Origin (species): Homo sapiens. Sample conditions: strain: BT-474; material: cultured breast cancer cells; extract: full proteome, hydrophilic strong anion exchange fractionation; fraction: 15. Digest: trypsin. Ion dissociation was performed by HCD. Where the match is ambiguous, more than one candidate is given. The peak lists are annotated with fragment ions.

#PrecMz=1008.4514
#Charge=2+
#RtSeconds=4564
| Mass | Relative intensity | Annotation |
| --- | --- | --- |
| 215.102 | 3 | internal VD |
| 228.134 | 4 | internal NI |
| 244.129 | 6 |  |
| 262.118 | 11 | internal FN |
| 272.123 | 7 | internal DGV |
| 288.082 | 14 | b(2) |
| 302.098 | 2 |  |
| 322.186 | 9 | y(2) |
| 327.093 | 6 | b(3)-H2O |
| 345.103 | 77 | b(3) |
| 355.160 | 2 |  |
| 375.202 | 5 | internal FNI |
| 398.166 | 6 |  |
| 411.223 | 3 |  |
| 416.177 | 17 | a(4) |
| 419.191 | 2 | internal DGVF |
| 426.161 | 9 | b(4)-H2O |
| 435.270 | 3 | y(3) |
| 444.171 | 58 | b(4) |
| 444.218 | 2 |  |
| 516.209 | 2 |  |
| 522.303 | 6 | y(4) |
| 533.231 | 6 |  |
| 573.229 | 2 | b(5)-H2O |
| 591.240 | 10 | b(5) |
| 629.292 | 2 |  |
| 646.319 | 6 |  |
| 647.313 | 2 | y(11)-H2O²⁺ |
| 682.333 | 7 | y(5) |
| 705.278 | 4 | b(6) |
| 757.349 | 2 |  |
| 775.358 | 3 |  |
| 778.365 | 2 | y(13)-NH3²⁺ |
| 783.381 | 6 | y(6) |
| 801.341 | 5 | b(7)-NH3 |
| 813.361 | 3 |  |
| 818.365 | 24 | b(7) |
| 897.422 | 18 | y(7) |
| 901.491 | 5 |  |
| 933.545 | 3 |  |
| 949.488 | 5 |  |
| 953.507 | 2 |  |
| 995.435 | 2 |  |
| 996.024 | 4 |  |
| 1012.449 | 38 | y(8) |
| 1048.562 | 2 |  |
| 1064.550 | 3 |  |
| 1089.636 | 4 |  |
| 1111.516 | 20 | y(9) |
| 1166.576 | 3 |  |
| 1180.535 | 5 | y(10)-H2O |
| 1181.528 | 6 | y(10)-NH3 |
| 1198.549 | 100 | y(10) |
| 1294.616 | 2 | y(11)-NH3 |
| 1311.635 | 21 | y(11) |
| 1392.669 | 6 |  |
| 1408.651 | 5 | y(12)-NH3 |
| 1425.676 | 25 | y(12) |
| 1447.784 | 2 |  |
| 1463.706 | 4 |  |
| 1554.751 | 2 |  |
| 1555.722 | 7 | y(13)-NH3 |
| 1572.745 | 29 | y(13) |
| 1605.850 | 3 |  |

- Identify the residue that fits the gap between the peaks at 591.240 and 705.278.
  Observed 114.038, residue mass 114.043, matched to asparagine (N).

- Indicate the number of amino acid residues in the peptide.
  Length: 17 residues.

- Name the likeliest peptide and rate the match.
  * (carb)-EDGVFNISVDNTC(cam)SLFR (prob. 99%)

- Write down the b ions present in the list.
  b2, b3, b4, b5, b6 and b7.